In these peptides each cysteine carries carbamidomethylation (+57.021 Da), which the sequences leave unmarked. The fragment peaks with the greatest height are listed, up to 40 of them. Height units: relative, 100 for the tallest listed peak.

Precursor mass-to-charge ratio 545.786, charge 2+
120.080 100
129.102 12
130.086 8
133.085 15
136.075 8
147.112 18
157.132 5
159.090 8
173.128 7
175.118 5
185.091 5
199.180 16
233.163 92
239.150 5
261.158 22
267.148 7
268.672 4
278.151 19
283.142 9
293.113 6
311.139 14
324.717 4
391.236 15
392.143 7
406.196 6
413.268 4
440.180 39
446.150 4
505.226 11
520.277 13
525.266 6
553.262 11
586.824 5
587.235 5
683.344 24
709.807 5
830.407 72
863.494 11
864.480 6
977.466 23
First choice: LFFYEIMK
Match confidence: 99%
Modified residues: none; Chemical formula: C55H79N9O12S; Source protein: Condensin complex subunit 1 (dpy-28, Q9U2M1); Location: 932-939; Taxon: Caenorhabditis elegans; Order taken from the database: none
Peak identities:
  120.08 imm F
  129.10 y1-18
  130.09 y1-17
  136.08 imm Y
  147.11 y1
  233.16 a2
  261.16 b2
  278.15 y2
  283.14 internal FY-28
  293.11 internal YE
  311.14 internal FY
  391.24 y3
  406.20 internal YEI
  440.18 internal FYE
  520.28 y4
  553.26 internal FYEI
  683.34 y5
  830.41 y6
  977.47 y7

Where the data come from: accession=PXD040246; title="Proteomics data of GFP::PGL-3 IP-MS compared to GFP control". Taxon: Caenorhabditis elegans. Sample conditions: material: embryos; treatment: heat stress (26 °C); extract: GFP-Trap immunoprecipitation. The digesting enzyme was trypsin. For these measurements the instrument was Orbitrap Exploris 480 and fragmentation was done by HCD.